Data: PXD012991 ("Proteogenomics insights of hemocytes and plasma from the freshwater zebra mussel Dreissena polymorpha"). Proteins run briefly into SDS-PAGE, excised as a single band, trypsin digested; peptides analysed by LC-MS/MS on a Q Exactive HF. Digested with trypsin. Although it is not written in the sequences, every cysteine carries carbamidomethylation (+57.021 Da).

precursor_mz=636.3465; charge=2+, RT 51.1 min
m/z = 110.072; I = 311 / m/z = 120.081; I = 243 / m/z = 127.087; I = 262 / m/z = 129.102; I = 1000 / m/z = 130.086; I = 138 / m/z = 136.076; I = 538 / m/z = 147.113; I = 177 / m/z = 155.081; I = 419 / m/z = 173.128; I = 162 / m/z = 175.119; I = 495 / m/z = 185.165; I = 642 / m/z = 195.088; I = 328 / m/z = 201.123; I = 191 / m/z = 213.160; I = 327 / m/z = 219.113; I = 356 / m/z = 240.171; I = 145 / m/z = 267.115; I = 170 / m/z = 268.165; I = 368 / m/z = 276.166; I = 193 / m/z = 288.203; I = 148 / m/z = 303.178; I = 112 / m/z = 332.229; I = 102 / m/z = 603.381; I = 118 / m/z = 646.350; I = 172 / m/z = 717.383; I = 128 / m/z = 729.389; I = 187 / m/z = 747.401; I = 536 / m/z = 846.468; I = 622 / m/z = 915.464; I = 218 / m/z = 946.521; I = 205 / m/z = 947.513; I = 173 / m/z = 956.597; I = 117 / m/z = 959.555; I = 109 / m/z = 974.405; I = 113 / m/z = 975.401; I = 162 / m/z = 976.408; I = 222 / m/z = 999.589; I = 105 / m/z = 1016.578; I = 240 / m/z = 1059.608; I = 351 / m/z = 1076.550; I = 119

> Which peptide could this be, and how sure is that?
1. ASPGLVTTLEQR (0.90)

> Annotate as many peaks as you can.
175.119 y1; 303.178 y2; 646.350 y5; 747.401 y6; 846.468 y7; 959.555 y8; 1016.578 y9; 729.389 y6-H2O; 268.165 int. PGL

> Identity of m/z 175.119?
At m/z 175.119 the ion is y1, which denotes the last residue (R), charge 1+.

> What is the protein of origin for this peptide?
Ubiquitin-activating enzyme E1 C-terminal domain-containing protein (DPMN_103395, A0A9D4H8D5), residues 190 to 201.

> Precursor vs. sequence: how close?
The m/z calculates to 636.3513, so the error is -7.6 ppm.